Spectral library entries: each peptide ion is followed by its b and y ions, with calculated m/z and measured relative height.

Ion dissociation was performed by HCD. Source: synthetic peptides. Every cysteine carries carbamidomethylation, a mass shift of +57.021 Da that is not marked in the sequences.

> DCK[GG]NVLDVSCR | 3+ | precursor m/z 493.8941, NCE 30
175.119 [4] [y1]; 261.129 [1] [y4++]; 276.065 [8] [b2]; 335.150 [4] [y2]; 366.161 [4] [b5++]; 375.184 [2] [y6++];
422.182 [29] [y3]; 422.703 [1] [b6++]; 518.203 [4] [b3]; 521.250 [32] [y4]; 632.246 [7] [b4]; 636.277 [100] [y5];
731.314 [21] [b5]; 749.361 [21] [y6]; 844.398 [1] [b6]; 848.429 [2] [y7]; 959.425 [3] [b7]

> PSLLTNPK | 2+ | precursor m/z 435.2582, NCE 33
147.113 [23] [y1]; 185.092 [44] [b2]; 244.166 [75] [y2]; 298.176 [16] [b3]; 358.208 [24] [y3]; 411.260 [3] [b4];
459.256 [35] [y4]; 572.340 [42] [y5]; 626.351 [4] [b6]; 685.424 [47] [y6]; 772.456 [100] [y7]

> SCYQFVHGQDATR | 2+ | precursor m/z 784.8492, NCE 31
175.119 [12] [y1]; 248.070 [65] [b2]; 276.167 [3] [y2]; 347.204 [36] [y3]; 392.688 [12] [y7++]; 411.133 [18] [b3];
442.223 [3] [y8++]; 462.231 [8] [y4]; 515.757 [7] [y9++]; 539.192 [17] [b4]; 579.786 [3] [y10++]; 590.289 [6] [y5];
647.311 [66] [y6]; 661.318 [13] [y11++]; 686.260 [18] [b5]; 741.333 [4] [y12++]; 784.370 [100] [y7]; 883.438 [51] [y8];
922.388 [6] [b7]; 1030.506 [54] [y9]; 1158.565 [20] [y10]; 1222.495 [5] [b10]; 1321.628 [16] [y11]

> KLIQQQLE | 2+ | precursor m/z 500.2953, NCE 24
148.060 [100] [y1]; 242.186 [9] [b2]; 261.145 [62] [y2]; 306.197 [14] [b5++]; 355.270 [44] [b3]; 370.227 [77] [b6++];
389.203 [9] [y3]; 426.769 [22] [b7++]; 483.329 [16] [b4]; 517.262 [9] [y4]; 611.388 [13] [b5]; 645.320 [8] [y5];
739.446 [65] [b6]; 758.404 [2] [y6]; 852.530 [38] [b7]

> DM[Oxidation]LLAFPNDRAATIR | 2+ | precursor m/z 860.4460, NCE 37
175.119 [100] [y1]; 263.070 [70] [b2]; 288.203 [10] [y2]; 376.154 [45] [b3]; 507.278 [30] [y9++]; 531.325 [30] [y5];
580.812 [25] [y10++]; 616.331 [20] [y11++]; 672.873 [20] [y12++]; 687.426 [35] [y6]; 729.415 [25] [y13++]; 802.932 [10] [y14++];
804.396 [10] [b7]; 1013.549 [25] [y9]; 1231.654 [10] [y11]

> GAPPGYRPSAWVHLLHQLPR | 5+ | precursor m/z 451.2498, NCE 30
129.066 [40] [b2]; 175.119 [17] [y1]; 272.172 [52] [y2]; 325.690 [58] [y5++]; 338.538 [7] [y8+++]; 382.232 [13] [y6++];
385.256 [35] [y3]; 433.588 [2] [y10+++]; 438.774 [20] [y7++]; 507.304 [43] [y8++]; 513.314 [68] [y4]; 580.642 [7] [b16+++];
625.016 [10] [y15+++]; 644.023 [75] [y16+++]; 649.878 [2] [y10++]; 650.373 [87] [y5]; 676.374 [100] [y17+++]; 763.457 [62] [y6];
777.439 [7] [y13++]; 876.541 [37] [y7]; 1013.600 [17] [y8]

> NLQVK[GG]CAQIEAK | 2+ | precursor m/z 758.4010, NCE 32
147.113 [19] [y1]; 218.150 [48] [y2]; 228.134 [57] [b2]; 347.193 [32] [y3]; 356.193 [92] [b3]; 455.261 [18] [b4];
460.277 [28] [y4]; 531.274 [14] [y8++]; 580.808 [14] [y9++]; 588.335 [22] [y5]; 644.838 [8] [y10++]; 649.830 [2] [b10++];
659.372 [37] [y6]; 697.399 [6] [b5]; 701.380 [26] [y11++]; 819.403 [97] [y7]; 928.467 [2] [b7]; 1056.526 [4] [b8];
1061.541 [100] [y8]; 1160.609 [80] [y9]; 1169.609 [2] [b9]; 1288.668 [30] [y10]; 1298.652 [3] [b10]

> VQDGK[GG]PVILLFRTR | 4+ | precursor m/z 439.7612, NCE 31
175.119 [2] [y1]; 228.134 [12] [b2]; 321.664 [2] [b5++]; 343.161 [3] [b3]; 346.714 [2] [y5++]; 372.241 [13] [y9+++];
400.183 [2] [b4]; 403.256 [7] [y6++]; 452.954 [1] [y10+++]; 459.798 [29] [y7++]; 509.332 [17] [y8++]; 527.975 [1] [b13+++];
557.858 [100] [y9++]; 579.336 [1] [y4]; 642.321 [2] [b5]; 692.420 [2] [y5]; 707.438 [2] [y11++]; 805.504 [2] [y6]

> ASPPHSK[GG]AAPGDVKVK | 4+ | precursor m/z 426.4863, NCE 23
159.076 [21] [b2]; 237.176 [9] [y4++]; 371.727 [30] [y7++]; 374.276 [2] [y3]; 405.235 [1] [y11+++]; 407.245 [3] [y8++];
445.728 [2] [b8++]; 450.921 [2] [y12+++]; 473.345 [2] [y4]; 483.272 [10] [y13+++]; 515.623 [100] [y14+++]; 544.634 [7] [y15+++];
588.372 [1] [y5]; 645.393 [5] [y6]; 675.878 [2] [y12++]; 724.404 [4] [y13++]; 742.446 [32] [y7]; 813.483 [2] [y8]

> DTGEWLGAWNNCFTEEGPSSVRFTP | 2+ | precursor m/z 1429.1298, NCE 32
217.082 [11] [b2]; 274.103 [5] [b3]; 403.146 [58] [b4]; 520.288 [57] [y4]; 589.225 [49] [b5]; 619.356 [20] [y5];
702.309 [36] [b6]; 706.388 [21] [y6]; 759.331 [19] [b7]; 793.420 [5] [y7]; 830.368 [39] [b8]; 890.473 [39] [y8];
947.495 [100] [y9]; 1016.447 [14] [b9]; 1076.537 [36] [y10]; 1130.490 [7] [b10]; 1205.580 [27] [y11]; 1306.627 [15] [y12];
1453.696 [11] [y13]